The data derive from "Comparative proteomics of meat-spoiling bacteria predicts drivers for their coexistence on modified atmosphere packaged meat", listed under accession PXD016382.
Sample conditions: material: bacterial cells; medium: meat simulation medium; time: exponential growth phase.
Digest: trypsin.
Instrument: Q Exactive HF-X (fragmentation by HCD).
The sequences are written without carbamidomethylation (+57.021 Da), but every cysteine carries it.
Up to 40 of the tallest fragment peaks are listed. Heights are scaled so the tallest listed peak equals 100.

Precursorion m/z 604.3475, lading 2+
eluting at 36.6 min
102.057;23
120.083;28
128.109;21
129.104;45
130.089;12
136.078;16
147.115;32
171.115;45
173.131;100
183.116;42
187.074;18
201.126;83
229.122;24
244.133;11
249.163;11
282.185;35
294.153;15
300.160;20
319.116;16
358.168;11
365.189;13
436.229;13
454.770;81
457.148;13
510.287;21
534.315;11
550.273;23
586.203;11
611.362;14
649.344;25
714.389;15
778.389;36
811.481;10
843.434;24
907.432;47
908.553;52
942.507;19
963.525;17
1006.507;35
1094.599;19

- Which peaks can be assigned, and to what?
  102.057 E immonium | 129.104 y1-H2O | 130.089 y1-NH3 | 147.115 y1 | 171.115 b2 | 300.160 b3 | 454.770 y8++ | 510.287 y9-H2O++ | 534.315 int. PSIHV | 611.362 y5 | 811.481 y7 | 1094.599 y10

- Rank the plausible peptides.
  IGEPSIHVVEK
Confidence in the match: high, 99%
Probably co-isolated: VTVEEVNAAM(ox)K, 2+, precursor 603.81. Ions: 201.126 b2 | 294.153 y2 | 365.189 y3 | 436.229 y4 | 550.273 y5 | 649.344 y6 | 778.389 y7 | 907.432 y8 | 1006.507 y9